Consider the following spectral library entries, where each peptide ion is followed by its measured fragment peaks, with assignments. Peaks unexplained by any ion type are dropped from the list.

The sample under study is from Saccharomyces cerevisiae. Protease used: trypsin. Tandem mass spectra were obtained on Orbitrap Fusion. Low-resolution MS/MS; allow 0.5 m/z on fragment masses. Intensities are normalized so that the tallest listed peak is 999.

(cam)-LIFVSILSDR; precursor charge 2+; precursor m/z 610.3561
{936.54, 999}[y8] {256.24, 397}[a2] {937.51, 387}[y8 iso1] {690.37, 301}[y6] {284.14, 248}[b2] {431.26, 191}[b3] {789.43, 190}[y7] {377.18, 178}[y3]
{530.32, 155}[b4] {490.25, 154}[y4] {843.54, 122}[b7] {712.45, 112}[b6-H2O] {691.37, 85}[y6 iso1] {790.48, 55}[y7 iso1] {603.31, 47}[y5] {844.53, 43}[b7 iso1]
{290.18, 40}[y2] {432.26, 38}[b3 iso1] {601.52, 37}[precursor-H2O++] {531.34, 35}[b4 iso1] {930.64, 34}[b8] {730.46, 32}[b6] {378.10, 28}[y3 iso1] {491.23, 26}[y4 iso1]
{599.39, 24}[b5-H2O] {502.35, 19}[a4] {931.61, 15}[b8 iso1] {731.50, 12}[b6 iso1] {918.50, 12}[y8-H2O]
Probability: 0.85